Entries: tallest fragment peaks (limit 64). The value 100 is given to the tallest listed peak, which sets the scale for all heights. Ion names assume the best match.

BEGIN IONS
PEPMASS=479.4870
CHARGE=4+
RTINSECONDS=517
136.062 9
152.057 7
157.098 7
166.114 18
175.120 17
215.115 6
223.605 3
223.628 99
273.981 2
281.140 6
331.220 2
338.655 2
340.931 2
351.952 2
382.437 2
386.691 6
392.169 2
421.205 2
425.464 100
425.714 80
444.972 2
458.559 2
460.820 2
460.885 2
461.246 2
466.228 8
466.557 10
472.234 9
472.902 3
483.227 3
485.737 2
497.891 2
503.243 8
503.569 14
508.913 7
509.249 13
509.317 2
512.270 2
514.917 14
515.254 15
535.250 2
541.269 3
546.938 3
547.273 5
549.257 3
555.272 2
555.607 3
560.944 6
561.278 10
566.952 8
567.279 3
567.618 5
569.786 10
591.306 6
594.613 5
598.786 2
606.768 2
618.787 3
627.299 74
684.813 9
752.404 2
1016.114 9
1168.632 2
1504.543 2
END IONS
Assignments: none
Proposed sequence: unknown

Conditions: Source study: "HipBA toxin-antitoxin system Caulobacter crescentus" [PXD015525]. The sample was taken from Caulobacter vibrioides NA1000. The study examines three hipBA toxin-antitoxin modules in Caulobacter crescentus and their role in antibiotic persistence and phosphorylation of aminoacyl-tRNA synthetases. These runs are an initial phosphoproteome of unstressed wild-type NA1000 in exponential growth, analysed as strong cation exchange fractions enriched for phosphopeptides. The sample: strain: NA1000; material: cells; genotype: wild type; time: exponential phase; medium: PYE; extract: SCX fraction, IMAC phosphopeptide enrichment. Proteins were subjected to digestion with trypsin. Fragmentation by HCD; spectra measured on Q Exactive.